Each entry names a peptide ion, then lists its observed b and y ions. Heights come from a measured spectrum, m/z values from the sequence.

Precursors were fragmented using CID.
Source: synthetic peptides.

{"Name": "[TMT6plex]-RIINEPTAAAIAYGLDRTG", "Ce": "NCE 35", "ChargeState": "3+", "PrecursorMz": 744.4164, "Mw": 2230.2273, "mz": [333.188,363.745,386.271,391.196,426.714,428.266,448.215,476.793,483.256,499.355,518.775,527.316,554.293,561.299,562.835,589.812,598.353,612.439,618.321,633.872,640.336,688.862,690.414,726.482,753.383,781.384,807.464,810.405,835.975,852.421,855.525,866.947,892.517,923.489,950.031,952.578,965.505,1028.081,1036.542,1053.625,1107.579,1124.662,1178.616,1195.700,1266.737,1376.717,1379.821], "rel_int": [0.070,0.020,0.010,0.010,0.010,0.100,0.040,0.040,0.010,0.030,0.060,0.090,0.040,0.060,0.160,0.040,0.610,0.070,0.270,1.000,0.020,0.110,0.660,0.640,0.010,0.380,0.100,0.020,0.080,0.440,0.080,0.060,0.130,0.020,0.170,0.050,0.250,0.070,0.140,0.030,0.070,0.030,0.030,0.040,0.060,0.040,0.010], "ion": ["y3","b4++","b1","y7++","y8++","b5++","y4","b6++","y9++","b2","y10++","b7++","y11++","y5","b8++","y12++","b9++","b3","y6","b10++","y13++","y14++","b11++","b4","y15++","y7","b13++","y16++","b14++","y8","b5","y17++","b15++","y18++","b16++","b6","y9","b17++","y10","b7","y11","b8","y12","b9","b10","y14","b11"]}

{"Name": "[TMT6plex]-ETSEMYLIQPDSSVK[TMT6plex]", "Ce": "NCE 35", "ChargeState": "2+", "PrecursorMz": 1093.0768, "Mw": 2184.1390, "mz": [359.213,376.276,460.260,475.344,547.292,562.376,649.408,676.335,764.435,807.376,861.488,863.450,913.974,970.439,989.547,1083.523,1102.631,1196.607,1215.715,1324.666,1378.778,1509.818,1536.745,1638.861,1710.809,1725.893,1809.878,1826.941], "rel_int": [0.030,0.150,0.020,0.050,0.050,0.050,0.600,0.210,0.080,0.350,1.000,0.030,0.030,0.620,0.360,0.190,0.130,0.760,0.210,0.650,0.160,0.110,0.180,0.010,0.020,0.040,0.040,0.020], "ion": ["b1","y1","b2","y2","b3","y3","y4","b4","y5","b5","y6","y13++","y14++","b6","y7","b7","y8","b8","y9","b9","y10","y11","b11","y12","b13","y13","b14","y14"]}

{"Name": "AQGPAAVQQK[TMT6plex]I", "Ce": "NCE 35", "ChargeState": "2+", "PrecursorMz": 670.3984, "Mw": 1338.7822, "mz": [200.103,257.124,354.177,422.776,425.214,458.295,489.360,493.813,496.251,542.340,570.851,595.320,604.851,617.418,634.880,723.378,745.477,844.545,851.437,915.582,986.620,1083.672,1140.694], "rel_int": [0.010,0.020,0.010,0.020,0.040,0.010,0.210,0.020,0.140,0.230,0.750,0.250,1.000,0.260,0.120,0.080,0.580,0.370,0.070,0.150,0.020,0.030,0.080], "ion": ["b2","b3","b4","y5++","b5","y6++","y2","y7++","b6","y8++","y9++","b7","b10++","y3","y10++","b8","y4","y5","b9","y6","y7","y8","y9"]}

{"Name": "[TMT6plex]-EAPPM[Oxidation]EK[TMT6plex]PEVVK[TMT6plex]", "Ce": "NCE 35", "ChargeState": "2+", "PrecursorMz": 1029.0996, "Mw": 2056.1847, "mz": [359.213,376.276,430.250,475.344,527.303,574.413,579.387,629.349,643.908,703.455,742.397,765.952,771.391,800.508,841.465,900.433,1157.766,1257.691,1286.808,1433.844,1483.787,1582.855,1627.949,1681.923,1698.986], "rel_int": [0.444,0.533,0.755,0.311,0.111,0.267,0.156,0.044,0.067,0.067,0.156,0.067,0.067,1.000,0.400,0.289,0.333,0.200,0.067,0.022,0.044,0.044,0.089,0.044,0.044], "ion": ["b1","y1","b2","y2","b3","y3","y6++","b7++","y7++","y4","b9++","y9++","b5","y5","b11++","b6","y6","b7","y7","y8","b9","b10","y10","b11","y11"]}

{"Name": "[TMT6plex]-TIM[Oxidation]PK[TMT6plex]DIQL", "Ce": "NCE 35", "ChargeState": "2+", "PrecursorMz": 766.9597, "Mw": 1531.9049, "mz": [331.218,444.302,488.271,523.328,580.841,591.337,637.383,688.390,701.412,942.582,1089.618,1202.702,1273.759], "rel_int": [0.108,0.169,0.048,0.048,1.000,0.145,0.169,0.036,0.277,0.325,0.084,0.048,0.012], "ion": ["b1","b2","y4","b5++","b6++","b3","b7++","b4","b8++","y6","y7","y8","b7"]}

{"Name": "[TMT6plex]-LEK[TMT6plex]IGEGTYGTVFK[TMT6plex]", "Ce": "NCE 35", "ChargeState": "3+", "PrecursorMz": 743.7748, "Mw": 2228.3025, "mz": [262.176,343.254,376.276,415.281,472.297,500.334,522.800,523.344,551.311,564.855,593.366,615.832,622.413,643.890,644.343,700.885,723.460,725.421,753.932,780.482,804.456,829.555,853.990,879.514,927.524,942.639,943.545,999.660,1044.593,1101.614,1128.703,1185.724,1286.772,1287.678,1400.762], "rel_int": [0.010,0.080,0.440,0.240,0.150,0.160,0.080,0.480,0.070,0.250,0.240,0.170,0.240,0.350,0.310,0.310,0.630,1.000,0.180,0.330,0.310,0.110,0.340,0.140,0.270,0.110,0.240,0.110,0.040,0.130,0.050,0.050,0.040,0.060,0.030], "ion": ["y2++","b1","y1","b3++","b2","b5++","y7++","y2","y8++","b6++","b7++","y9++","y3","b8++","y10++","y11++","y4","b9++","b10++","y5","b11++","b3","b12++","y12++","b13++","b4","y6","b5","y7","y8","b6","b7","b8","y10","y11"]}

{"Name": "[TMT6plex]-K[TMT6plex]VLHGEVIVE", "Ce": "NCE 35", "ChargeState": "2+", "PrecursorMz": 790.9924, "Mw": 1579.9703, "mz": [497.334,497.782,561.855,587.428,611.390,645.345,667.932,686.497,717.466,799.581,936.639], "rel_int": [0.020,0.020,0.250,0.040,0.650,0.020,1.000,0.030,0.620,0.030,0.030], "ion": ["b5++","y9++","b6++","b1","b7++","y6","b8++","b2","b9++","b3","b4"]}

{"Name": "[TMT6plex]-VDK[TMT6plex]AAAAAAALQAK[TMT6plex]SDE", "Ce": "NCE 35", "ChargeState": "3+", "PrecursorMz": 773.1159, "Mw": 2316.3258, "mz": [329.239,401.265,436.784,444.266,472.302,507.821,510.282,543.340,578.858,614.377,649.895,652.356,687.875,706.437,707.377,723.393,758.912,778.414,805.985,872.561,906.473,937.541,943.598,984.614,995.055,1014.635,1019.557,1028.130,1085.672,1090.594,1156.709,1161.631,1227.746,1232.668,1298.783,1303.706,1374.743,1411.867], "rel_int": [0.016,0.032,0.048,0.095,0.095,0.222,0.016,0.429,0.492,0.762,1.000,0.032,0.032,0.667,0.302,0.111,0.048,0.111,0.349,0.032,0.270,0.190,0.032,0.063,0.048,0.048,0.222,0.016,0.063,0.143,0.032,0.095,0.032,0.048,0.032,0.032,0.016,0.016], "ion": ["b1","b3++","b4++","b2","b5++","b6++","y7++","b7++","b8++","b9++","b10++","y11++","y12++","b11++","y4","y13++","y14++","y5","b13++","b4","y6","y15++","b5","b14++","y16++","b6","y7","b15++","b7","y8","b8","y9","b9","y10","b10","y11","y12","b11"]}

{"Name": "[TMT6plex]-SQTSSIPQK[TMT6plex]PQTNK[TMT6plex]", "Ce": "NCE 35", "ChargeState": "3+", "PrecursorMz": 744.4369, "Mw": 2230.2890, "mz": [317.202,376.276,445.261,490.319,546.308,587.371,591.366,633.341,651.401,699.927,708.417,719.425,720.373,756.469,799.985,816.478,820.972,833.457,843.501,871.496,894.025,928.518,930.509,958.054,1058.568,1173.736,1398.847,1415.826], "rel_int": [0.030,0.050,0.040,0.040,0.040,0.140,0.060,0.050,0.010,1.000,0.660,0.030,0.200,0.040,0.050,0.680,0.060,0.300,0.050,0.030,0.080,0.060,0.010,0.050,0.040,0.020,0.070,0.020], "ion": ["b1","y1","b2","y2","b3","y6++","y3","b4","y7++","y8++","b9++","y4","b5","y9++","y10++","y5","b11++","b6","y11++","b12++","y12++","b13++","b7","y13++","b8","y6","y8","b9"]}

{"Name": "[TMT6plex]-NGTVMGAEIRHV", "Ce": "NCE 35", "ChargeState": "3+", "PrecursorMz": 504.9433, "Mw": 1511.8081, "mz": [206.127,255.145,262.669,327.190,344.213,362.709,391.219,401.235,411.246,456.740,524.330,556.798,585.308,601.351,629.842,653.373,698.372,724.410,732.391,781.432,789.413,860.450,912.472,989.492], "rel_int": [0.010,0.080,0.080,0.060,0.060,0.110,0.320,0.050,0.380,0.590,0.320,0.030,0.030,1.000,0.530,0.420,0.520,0.160,0.240,0.590,0.170,0.060,0.090,0.060], "ion": ["y3++","y2","y4++","y5++","b1","y6++","y7++","b2","y3","y8++","y4","y10++","y11++","b4","b10++","y5","b11++","y6","b5","y7","b6","b7","y8","b8"]}

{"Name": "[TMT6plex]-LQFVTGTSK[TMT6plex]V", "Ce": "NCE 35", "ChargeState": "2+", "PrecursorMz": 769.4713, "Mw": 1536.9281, "mz": [343.254,471.313,475.344,562.376,598.348,618.381,663.424,710.932,717.450,720.445,818.497,821.493,875.519,920.561,976.567,1063.599,1067.630,1195.688], "rel_int": [0.440,0.430,0.120,0.160,0.040,0.490,0.160,0.490,0.570,1.000,0.250,0.680,0.070,0.380,0.090,0.060,0.410,0.370], "ion": ["b1","b2","y2","y3","y9++","b3","y4","b9++","b4","y5","b5","y6","b6","y7","b7","b8","y8","y9"]}

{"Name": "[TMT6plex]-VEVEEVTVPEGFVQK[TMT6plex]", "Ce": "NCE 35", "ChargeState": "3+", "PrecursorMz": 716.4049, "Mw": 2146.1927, "mz": [302.205,376.276,458.281,468.771,504.334,517.298,557.350,566.832,603.403,617.356,666.890,686.392,750.471,795.932,807.493,815.435,914.503,936.535,1015.551,1033.588,1114.619], "rel_int": [0.016,0.262,0.033,0.016,0.262,1.000,0.066,0.066,0.115,0.016,0.066,0.098,0.082,0.016,0.082,0.115,0.066,0.016,0.066,0.918,0.525], "ion": ["y3++","y1","b2","y6++","y2","y7++","b3","y8++","y3","y9++","y10++","b4","y4","y12++","y5","b5","b6","y6","b7","y7","b8"]}

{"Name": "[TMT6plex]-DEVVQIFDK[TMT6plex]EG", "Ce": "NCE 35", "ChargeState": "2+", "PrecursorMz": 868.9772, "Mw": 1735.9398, "mz": [345.197,474.240,562.340,573.308,672.377,677.367,696.882,766.940,800.435,824.435,831.461,913.519,937.519,1060.588,1065.578,1164.646,1175.615,1263.715,1392.757], "rel_int": [0.220,0.430,1.000,0.410,0.380,0.140,0.010,0.280,0.520,0.460,0.500,0.360,0.300,0.130,0.270,0.400,0.830,0.190,0.150], "ion": ["b1","b2","y3","b3","b4","y4","y10++","b9++","b5","y5","b10++","b6","y6","b7","y7","y8","b8","y9","y10"]}